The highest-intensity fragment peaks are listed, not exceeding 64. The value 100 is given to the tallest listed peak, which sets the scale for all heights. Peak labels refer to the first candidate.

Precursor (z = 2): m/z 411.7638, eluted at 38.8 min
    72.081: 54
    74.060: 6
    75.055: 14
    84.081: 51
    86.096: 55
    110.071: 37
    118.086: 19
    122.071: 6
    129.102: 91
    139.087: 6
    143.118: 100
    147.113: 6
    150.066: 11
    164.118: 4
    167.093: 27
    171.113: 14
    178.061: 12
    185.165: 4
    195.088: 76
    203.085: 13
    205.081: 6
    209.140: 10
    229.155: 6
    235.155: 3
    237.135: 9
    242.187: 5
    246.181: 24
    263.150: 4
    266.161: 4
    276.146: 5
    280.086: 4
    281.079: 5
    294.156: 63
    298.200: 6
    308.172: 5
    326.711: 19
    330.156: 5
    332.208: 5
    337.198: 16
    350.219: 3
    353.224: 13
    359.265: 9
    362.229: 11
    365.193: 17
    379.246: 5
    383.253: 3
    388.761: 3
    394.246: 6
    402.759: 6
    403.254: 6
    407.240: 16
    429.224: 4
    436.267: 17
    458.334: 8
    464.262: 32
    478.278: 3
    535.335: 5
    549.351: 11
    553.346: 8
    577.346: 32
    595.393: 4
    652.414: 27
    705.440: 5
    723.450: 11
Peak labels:
72.081  immonium V
84.081  immonium K-NH3
86.096  immonium L/I
110.071  immonium H
118.086  y1
143.118  a2
167.093  GH-CO internal
171.113  b2
195.088  GH internal
209.140  HV-CO internal
229.155  y2-NH3
237.135  HV internal
242.187  IK internal
246.181  y2
294.156  GHV internal
298.200  y5(2+)
308.172  IGH internal
326.711  y6(2+)
337.198  a4
350.219  HVI internal
353.224  b7(2+)
359.265  y3
365.193  b4
383.253  y7(2+)
402.759  prec-H2O(2+)
403.254  prec-NH3(2+)
407.240  IGHV internal
436.267  a5
458.334  y4
464.262  b5
549.351  a6
577.346  b6
595.393  y5
652.414  y6
705.440  b7
Candidate: GIGHVIKV 0.99
Calculated monoisotopic mass: 821.5123 Da | Precursor mass error: +0.9 ppm | Share of listed intensity explained: 75% | Cleavages seen: 7 of 7 | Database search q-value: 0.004 | Protein match: Regulator of nonsense transcripts 1 (UPF1, Q92900) | Location: 387-394 | Species: Homo sapiens | Observed mass: 821.513 Da | Residues whose order the peaks leave open: none

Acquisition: The sample originates from Homo sapiens. The sample: run type: fraction series; strain: SK-N-MC expressing HLA-A*02:01; material: cells; health: Ewing sarcoma; treatment: interferon gamma; dose: 100 IU/mL; time: 24 h; extract: HLA class I peptides (bb7.2 immunoprecipitation); fraction: 7. No protease step here; the peptides were measured undigested. Instrument used: Orbitrap Fusion. Fragmentation used: HCD.